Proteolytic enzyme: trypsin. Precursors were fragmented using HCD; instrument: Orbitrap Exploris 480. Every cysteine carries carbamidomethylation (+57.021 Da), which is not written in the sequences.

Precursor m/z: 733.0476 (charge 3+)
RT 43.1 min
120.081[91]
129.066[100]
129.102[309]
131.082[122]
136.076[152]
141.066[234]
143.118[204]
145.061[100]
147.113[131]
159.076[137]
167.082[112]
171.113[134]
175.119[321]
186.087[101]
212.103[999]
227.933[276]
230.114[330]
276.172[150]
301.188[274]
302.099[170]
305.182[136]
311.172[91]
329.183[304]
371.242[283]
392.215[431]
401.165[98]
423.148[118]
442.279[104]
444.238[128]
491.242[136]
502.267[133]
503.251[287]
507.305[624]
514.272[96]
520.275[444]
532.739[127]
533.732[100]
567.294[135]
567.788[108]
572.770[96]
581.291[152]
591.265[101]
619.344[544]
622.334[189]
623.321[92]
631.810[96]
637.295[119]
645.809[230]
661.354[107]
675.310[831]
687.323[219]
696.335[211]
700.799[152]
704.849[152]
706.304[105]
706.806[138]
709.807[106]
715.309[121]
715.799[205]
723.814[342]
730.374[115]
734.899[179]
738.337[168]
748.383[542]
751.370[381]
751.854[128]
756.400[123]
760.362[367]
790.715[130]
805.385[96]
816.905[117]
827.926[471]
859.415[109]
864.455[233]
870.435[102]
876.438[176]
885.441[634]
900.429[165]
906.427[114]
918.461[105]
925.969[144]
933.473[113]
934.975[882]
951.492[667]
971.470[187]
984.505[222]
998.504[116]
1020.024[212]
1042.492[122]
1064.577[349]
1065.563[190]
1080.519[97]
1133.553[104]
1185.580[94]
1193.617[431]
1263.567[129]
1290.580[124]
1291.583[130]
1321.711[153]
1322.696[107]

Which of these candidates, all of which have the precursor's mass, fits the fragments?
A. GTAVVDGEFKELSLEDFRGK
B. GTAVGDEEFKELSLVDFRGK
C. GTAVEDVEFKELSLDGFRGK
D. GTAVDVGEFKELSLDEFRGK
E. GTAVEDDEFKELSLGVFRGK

Option A. Compare the matched b and y ions: 20 for A, 9 for B, 9 for C, 18 for D and 9 for E.

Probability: 0.99
Labelled peaks: 212.103: b3-H2O+; 934.975: y16++; 951.492: y8+; 885.441: y15++; 507.305: y4+; 827.926: y14++; 1193.617: y10+; 751.370: y6+; 1064.577: y9+; 230.114: b3+; 129.102: y1-H2O+; 329.183: b4+; 301.188: a4+; 141.066: b2-H2O+; 864.455: y7+; 984.505: y17++; 1020.024: y18++; 143.118: int(AV-CO); 622.334: y5+; 734.899: y12++; 876.438: y15-H2O++; 302.099: int(DGE); 1321.711: y11+; 276.172: int(FK); 925.969: y16-H2O++; 159.076: b2+; 171.113: int(AV); 147.113: y1+; 131.082: a2+; 933.473: y8-H2O+; 661.354: y11++; 1133.553: b11+; 401.165: int(VDGE); 311.172: b4-H2O+; 120.081: imm(F)